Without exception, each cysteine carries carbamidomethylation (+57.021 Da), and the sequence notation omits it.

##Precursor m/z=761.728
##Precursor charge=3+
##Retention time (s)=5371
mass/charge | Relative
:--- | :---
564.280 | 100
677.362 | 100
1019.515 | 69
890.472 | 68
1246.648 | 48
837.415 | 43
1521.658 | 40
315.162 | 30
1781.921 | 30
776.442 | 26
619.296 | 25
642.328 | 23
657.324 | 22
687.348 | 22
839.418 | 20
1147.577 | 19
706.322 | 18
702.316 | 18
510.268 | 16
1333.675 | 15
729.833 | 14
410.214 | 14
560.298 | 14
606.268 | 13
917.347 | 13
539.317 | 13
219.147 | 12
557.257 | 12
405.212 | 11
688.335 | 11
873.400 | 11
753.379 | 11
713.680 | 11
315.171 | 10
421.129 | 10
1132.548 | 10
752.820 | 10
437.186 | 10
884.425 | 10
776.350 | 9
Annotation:
- y(5), 564.280
- y(6) +L, 677.362
- y(7) +V, 776.442
- y(8) +N, 890.472
- y(9) +E, 1019.515
- y(9) 2+, 510.268
- y(10) +Q, 1147.577
- y(11) +V, 1246.648
- y(12) +S, 1333.675
- b(8), 837.415
- b(7)-H2O, 706.322
- a(2), 219.147
- int FAMS, 437.186
ID: VFAMSSTLISVQENVLCSAVK
Match confidence: probable, 90%
Other candidates: none
Modifications: only the fixed ones
Calculated mass: 2282.1650 Da
Intensity explained: 55%
Bond coverage: 9 of 20

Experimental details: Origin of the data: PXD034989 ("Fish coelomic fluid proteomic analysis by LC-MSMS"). Peptides were produced with trypsin as the protease. These spectra were measured on timsTOF Pro.